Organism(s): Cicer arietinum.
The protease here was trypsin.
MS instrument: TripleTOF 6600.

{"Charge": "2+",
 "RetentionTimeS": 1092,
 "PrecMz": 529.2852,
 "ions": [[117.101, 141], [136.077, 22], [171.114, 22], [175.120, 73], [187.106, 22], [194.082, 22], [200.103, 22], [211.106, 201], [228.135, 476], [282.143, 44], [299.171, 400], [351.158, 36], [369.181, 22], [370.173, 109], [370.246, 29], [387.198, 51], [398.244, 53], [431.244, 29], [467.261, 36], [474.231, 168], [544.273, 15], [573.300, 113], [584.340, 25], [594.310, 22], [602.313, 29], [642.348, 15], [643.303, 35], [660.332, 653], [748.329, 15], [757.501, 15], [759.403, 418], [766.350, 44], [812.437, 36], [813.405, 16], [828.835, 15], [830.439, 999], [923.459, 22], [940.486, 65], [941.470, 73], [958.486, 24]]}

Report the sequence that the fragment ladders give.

Given a precursor m/z of 529.2852 and a charge of 2+, the neutral mass equals 1056.556 Da.

For the y series, read from the C-terminus and start from water plus a proton (19.018):
y1 175.120: +156.102 = R
y3 387.198: +212.078 = a gap that could be D + P
y4 474.231: +87.033 = S
y5 573.300: +99.069 = V
y6 660.332: +87.032 = S
y7 759.403: +99.071 = V
y8 830.439: +71.036 = A
y9 958.486: +128.047 = Q
What is left from the last y ion to MH+: 99.08 = V

b series (read from the N-terminus; start 1.007, a proton):
b2 228.135: +227.128 = a gap that could be A + R, or L/I + N, or Q + V
b3 299.171: +71.036 = A
b4 398.244: +99.073 = V
b(n) 584.340: +186.096 = a gap that could be W, or S + V

Partial sequence: VQAVSVS<212.078>R.

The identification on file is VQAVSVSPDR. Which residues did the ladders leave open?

212.078 = PD (calculated 212.080)
Peptide mass: 1056.556 Da (calculated).

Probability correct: 99%
Assigned peaks: 171.114 = internal AV, 175.120 = y1, 200.103 = internal QA, 211.106 = b2-NH3, 228.135 = b2, 282.143 = b3-NH3, 299.171 = b3, 370.173 = y3-NH3, 370.246 = a4, 387.198 = y3, 398.244 = b4, 467.261 = b5-H2O, 474.231 = y4, 573.300 = y5, 584.340 = b6, 643.303 = y6-NH3, 660.332 = y6, 759.403 = y7, 812.437 = y8-H2O, 813.405 = y8-NH3, 830.439 = y8, 940.486 = y9-H2O, 941.470 = y9-NH3, 958.486 = y9